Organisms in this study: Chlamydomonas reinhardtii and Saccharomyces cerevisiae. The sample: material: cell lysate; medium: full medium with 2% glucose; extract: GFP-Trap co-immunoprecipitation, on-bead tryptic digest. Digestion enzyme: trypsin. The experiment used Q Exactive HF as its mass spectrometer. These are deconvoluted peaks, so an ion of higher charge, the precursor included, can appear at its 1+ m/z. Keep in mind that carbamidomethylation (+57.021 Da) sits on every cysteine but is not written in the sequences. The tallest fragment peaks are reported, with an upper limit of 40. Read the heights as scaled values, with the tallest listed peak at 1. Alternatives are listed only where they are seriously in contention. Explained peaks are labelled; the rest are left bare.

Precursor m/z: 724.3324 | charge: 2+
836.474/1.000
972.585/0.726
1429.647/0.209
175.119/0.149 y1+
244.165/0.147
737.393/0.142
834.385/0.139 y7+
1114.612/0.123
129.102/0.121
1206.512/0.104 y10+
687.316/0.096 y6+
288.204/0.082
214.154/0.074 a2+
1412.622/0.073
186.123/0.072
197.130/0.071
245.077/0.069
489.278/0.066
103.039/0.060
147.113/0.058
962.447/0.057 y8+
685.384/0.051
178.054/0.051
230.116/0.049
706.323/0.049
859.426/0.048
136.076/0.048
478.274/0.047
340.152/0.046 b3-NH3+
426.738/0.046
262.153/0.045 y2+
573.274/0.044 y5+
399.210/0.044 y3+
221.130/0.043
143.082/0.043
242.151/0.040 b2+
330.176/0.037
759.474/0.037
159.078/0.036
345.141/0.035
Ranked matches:
* QLDEQFNSSHSR | almost certain, 99%
Modifications: none
Molecular formula: C59H90N20O23
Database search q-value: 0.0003
Protein: Ubiquitin-binding protein CUE5 (CUE5, Q08412)
Residues whose order the peaks leave open: Q1-L2, D3-E4